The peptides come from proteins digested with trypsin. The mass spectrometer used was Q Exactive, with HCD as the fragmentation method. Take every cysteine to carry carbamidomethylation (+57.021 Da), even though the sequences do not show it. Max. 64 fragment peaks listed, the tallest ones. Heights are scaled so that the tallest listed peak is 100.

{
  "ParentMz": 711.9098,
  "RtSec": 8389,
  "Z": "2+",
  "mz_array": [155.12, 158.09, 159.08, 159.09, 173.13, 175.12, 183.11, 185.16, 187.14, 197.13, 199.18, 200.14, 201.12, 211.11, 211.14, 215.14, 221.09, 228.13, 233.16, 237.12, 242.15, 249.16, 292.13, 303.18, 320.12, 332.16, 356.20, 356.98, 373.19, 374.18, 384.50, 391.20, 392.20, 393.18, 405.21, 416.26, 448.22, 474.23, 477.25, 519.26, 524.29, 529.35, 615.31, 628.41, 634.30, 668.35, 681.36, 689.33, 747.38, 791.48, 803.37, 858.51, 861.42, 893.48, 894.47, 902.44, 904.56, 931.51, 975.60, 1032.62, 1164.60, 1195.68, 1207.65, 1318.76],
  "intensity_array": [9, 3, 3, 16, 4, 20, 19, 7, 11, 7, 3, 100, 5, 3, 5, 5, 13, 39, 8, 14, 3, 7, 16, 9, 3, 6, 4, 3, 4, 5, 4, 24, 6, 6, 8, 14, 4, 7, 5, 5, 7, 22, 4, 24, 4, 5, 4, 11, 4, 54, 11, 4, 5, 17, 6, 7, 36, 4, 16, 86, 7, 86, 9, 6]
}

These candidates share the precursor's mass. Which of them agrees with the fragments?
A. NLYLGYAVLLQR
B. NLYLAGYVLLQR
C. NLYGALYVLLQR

C
Count the b and y ions that match: 10 for A, 11 for B and 15 for C.

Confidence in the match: high
Peak annotations:
mz,ion
158.09,y1-NH3+
175.12,y1+
200.14,a2+
211.11,b2-NH3+
221.09,YG internal
228.13,b2+
242.15,LQ internal
292.13,YGA internal
303.18,y2+
373.19,b3-H2O+
374.18,b3-NH3+
391.20,b3+
405.21,LYGA internal
416.26,y3+
448.22,b4+
519.26,b5+
529.35,y4+
615.31,b6-NH3+
628.41,y5+
791.48,y6+
894.47,b8+
904.56,y7+
975.60,y8+
1032.62,y9+
1195.68,y10+